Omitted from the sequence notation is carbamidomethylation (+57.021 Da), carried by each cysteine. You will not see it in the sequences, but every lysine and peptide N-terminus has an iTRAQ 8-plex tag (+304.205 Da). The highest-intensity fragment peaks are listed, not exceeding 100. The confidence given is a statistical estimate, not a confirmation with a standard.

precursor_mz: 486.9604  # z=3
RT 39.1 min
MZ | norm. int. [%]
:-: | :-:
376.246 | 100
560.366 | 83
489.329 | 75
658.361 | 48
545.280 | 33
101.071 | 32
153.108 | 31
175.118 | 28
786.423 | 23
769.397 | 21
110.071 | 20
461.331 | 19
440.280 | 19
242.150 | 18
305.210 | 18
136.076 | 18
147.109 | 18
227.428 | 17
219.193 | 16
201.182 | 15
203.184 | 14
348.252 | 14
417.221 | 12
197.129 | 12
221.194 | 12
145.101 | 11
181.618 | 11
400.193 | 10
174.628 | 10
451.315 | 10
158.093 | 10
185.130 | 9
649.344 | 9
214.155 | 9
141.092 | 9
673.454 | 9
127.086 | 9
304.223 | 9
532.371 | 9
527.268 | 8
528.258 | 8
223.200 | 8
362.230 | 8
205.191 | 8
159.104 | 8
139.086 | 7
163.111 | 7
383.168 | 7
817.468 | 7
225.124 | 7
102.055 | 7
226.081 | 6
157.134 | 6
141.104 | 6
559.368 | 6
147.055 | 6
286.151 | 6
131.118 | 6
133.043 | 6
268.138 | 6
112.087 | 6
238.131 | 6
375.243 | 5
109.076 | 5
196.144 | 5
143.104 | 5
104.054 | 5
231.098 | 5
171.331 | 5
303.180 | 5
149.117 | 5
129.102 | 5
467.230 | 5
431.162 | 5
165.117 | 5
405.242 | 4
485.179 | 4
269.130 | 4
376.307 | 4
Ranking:
1. ALALQLQNQR | firm
Molecular formula: C56[13C]7H111N20[15N]O18
Precursor error: -1.9 ppm
Share of listed intensity explained: 57%
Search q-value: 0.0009
Measured neutral mass: 1457.859 Da
Stretches of unproven order: none
Marked peaks: y1 = 175.118 | y2 = 303.180 | y3 = 417.221 | y4 = 545.280 | y5 = 658.361 | y6 = 786.423 | b1 = 376.246 | b2 = 489.329 | b3 = 560.366 | b4 = 673.454 | y1-NH3 = 158.093 | y2-NH3 = 286.151 | y3-NH3 = 400.193 | y4-H2O = 527.268 | y4-NH3 = 528.258 | y6-NH3 = 769.397 | a1 = 348.252 | a2 = 461.331 | a3 = 532.371 | internal LA-CO = 157.134 | internal LA = 185.130 | internal LQ-CO = 214.155 | internal LQ = 242.150 | imm Q = 101.071 | imm R-NH3 = 112.087 | cleaved tag = 305.210

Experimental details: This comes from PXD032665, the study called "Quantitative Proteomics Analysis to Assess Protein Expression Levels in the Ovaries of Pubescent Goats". Sample source (organism): Capra hircus. Sample details: strain: Anhui white goat; material: ovary; itraq mix: prepubertal and pubertal ovaries. Proteins were cut into peptides with trypsin. The peptides were measured on Q Exactive HF.